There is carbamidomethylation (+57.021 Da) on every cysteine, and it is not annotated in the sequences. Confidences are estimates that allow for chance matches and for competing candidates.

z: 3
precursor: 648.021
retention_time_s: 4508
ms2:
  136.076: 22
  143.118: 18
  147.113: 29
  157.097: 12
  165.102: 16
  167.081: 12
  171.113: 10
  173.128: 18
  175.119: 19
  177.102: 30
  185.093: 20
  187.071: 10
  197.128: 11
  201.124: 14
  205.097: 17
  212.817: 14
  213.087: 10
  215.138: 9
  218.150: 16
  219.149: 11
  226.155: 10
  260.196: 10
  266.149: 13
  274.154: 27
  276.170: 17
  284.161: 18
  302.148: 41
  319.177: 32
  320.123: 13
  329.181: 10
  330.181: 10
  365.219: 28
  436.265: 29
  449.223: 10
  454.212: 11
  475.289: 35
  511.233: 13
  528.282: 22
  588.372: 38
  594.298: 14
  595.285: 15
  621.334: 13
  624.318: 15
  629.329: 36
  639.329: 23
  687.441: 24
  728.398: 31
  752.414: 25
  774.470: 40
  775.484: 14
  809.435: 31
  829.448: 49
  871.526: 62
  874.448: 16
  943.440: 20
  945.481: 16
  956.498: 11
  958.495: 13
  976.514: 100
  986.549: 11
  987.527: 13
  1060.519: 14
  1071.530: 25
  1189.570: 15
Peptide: KPPGAMGIGFDPSVLSQLK
Certainty: 99%
Alternatives: none
Mods: none
Formula: C88H144N22O25S
Theoretical neutral mass: 1941.0394 Da
Bonds covered: 12 of 18
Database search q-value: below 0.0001
Order taken from the database: K1-P2, P3-G7, S16-Q17
Peak assignments:
- 147.113: y1
- 226.155: b2
- 260.196: y2
- 266.149: internal-PSV-18
- 284.161: internal-PSV
- 320.123: internal-GFD
- 329.181: internal-LSQ
- 436.265: y8(2+)
- 454.212: internal-PPGAM
- 475.289: y4
- 511.233: internal-PPGAMG
- 588.372: y5
- 639.329: b7
- 687.441: y6
- 752.414: b8
- 774.470: y7
- 809.435: b9
- 871.526: y8
- 956.498: b10
- 986.549: y9
- 1071.530: b11

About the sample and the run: The sample under study is from Dreissena polymorpha. The proteins were cleaved with trypsin. Mass spectrometer: Q Exactive HF.